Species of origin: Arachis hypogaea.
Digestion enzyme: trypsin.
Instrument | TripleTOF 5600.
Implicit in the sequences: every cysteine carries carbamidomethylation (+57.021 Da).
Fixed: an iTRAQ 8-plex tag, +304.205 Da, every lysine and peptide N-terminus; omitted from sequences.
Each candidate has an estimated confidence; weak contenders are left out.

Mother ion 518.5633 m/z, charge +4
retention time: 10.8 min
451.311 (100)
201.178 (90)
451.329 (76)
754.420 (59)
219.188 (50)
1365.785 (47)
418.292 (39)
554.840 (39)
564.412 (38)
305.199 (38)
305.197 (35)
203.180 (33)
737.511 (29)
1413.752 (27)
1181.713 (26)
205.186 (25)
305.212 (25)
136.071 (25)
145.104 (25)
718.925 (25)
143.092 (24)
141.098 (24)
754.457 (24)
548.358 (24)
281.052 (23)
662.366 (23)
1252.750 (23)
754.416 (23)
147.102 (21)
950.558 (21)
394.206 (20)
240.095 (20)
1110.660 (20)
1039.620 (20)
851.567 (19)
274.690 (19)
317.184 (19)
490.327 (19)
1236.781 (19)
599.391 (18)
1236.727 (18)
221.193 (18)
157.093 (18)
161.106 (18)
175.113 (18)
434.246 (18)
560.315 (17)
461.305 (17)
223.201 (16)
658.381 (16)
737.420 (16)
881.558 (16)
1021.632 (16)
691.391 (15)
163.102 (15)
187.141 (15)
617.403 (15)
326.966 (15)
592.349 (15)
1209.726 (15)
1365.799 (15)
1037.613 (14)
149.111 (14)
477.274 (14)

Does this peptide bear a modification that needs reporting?
None to report.

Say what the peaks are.
mz,ion
305.212,intact tag
418.292,b1
451.311,y1
490.327,b3++
554.840,b4++
564.412,y2
691.391,KEE internal
718.925,b7++
754.420,b8++
1236.727,b5
1365.785,b6

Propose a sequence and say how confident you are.
LKEEQEAAIK (prob. 99%)

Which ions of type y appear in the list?
y1 and y2.

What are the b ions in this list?
b1, b3, b4, b5, b6, b7 and b8.

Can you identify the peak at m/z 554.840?
m/z: 554.840 | Ion: b4++ | Description: the first 4 residues (LKEE), charge 2+

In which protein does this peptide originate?
TPX2 C-terminal domain-containing protein (Ahy_A09g044054, A0A445BJG4), residues 231 to 240 (shared; other genes: 1).